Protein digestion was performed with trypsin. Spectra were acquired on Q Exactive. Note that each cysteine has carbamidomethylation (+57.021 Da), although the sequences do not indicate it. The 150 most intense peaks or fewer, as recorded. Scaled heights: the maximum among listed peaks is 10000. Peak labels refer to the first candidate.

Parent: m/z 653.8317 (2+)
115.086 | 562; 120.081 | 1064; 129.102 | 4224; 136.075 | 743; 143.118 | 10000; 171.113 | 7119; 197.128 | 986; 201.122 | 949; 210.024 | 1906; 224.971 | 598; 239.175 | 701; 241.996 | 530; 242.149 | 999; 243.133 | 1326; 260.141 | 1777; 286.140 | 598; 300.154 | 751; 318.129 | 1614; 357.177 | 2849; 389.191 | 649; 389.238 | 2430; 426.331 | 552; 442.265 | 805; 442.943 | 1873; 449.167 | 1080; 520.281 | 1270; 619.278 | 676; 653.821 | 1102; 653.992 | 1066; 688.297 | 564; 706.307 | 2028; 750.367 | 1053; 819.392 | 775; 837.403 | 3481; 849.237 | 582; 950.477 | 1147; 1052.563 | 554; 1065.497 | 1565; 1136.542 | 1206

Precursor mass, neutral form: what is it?
Multiplying (m/z − 1.00728) by 2 gives a neutral mass of 1305.649 Da.

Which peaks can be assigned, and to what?
389.238 -> y3+ +KEL | 520.281 -> y4+ +M | 750.367 -> y6+ +TE | 837.403 -> y7+ +S | 950.477 -> y8+ +I | 1065.497 -> y9+ +D | 1136.542 -> y10+ +A | 171.113 -> b2+ +GL | 242.149 -> b3+ +A | 357.177 -> b4+ +D | 243.133 -> y2-H2O+ | 819.392 -> y7-H2O+ | 143.118 -> a2+ | 201.122 -> internal IS | 260.141 -> internal MK | 300.154 -> internal LAD | 318.129 -> internal STE | 449.167 -> internal STEM

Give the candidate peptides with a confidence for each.
1. GLADISTEMKEL [99%]

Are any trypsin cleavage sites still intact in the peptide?
1 (after K10).